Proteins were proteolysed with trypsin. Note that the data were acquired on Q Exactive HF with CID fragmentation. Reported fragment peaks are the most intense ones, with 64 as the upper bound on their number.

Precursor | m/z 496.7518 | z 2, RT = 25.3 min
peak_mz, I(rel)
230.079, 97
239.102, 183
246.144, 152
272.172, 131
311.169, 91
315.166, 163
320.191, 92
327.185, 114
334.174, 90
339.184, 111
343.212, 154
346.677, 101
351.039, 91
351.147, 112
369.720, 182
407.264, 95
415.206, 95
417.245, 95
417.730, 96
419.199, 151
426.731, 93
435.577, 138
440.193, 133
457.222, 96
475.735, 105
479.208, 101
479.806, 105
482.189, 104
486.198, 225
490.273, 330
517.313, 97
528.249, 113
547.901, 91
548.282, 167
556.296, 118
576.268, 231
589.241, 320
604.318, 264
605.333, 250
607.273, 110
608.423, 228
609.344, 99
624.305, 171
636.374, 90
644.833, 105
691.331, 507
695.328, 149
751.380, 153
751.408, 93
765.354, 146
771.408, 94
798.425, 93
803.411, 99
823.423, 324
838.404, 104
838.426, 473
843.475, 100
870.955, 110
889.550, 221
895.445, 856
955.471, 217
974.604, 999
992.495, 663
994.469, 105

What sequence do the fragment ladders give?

The uncharged mass of the precursor at m/z 496.7518 (2+) is 991.489 Da.

y ions: C-terminus first, starting mass water plus a proton (19.018):
y2 272.172: +253.154 = maybe P + R; order not shown
y3 343.212: +71.040 = A
y4 490.273: +147.061 = F
y5 604.318: +114.045 = N
y6 751.380: +147.062 = F
y7 838.426: +87.046 = S
y8 895.445: +57.019 = G
Beyond the last y ion, up to the whole peptide (MH+): 97.05 = P

Result: PGSFNFA<gap 253.154>, incomplete where a mass is shown.

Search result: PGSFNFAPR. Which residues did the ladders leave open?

253.154 Da is PR, whose residues add up to 253.154.
Total: 991.488 Da calculated, 991.489 Da from the precursor.

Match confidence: 99%
Peak labels: 272.172: y2, 343.212: y3, 486.198: b5-NH3, 490.273: y4, 604.318: y5, 751.380: y6, 838.426: y7, 895.445: y8, 992.495: prec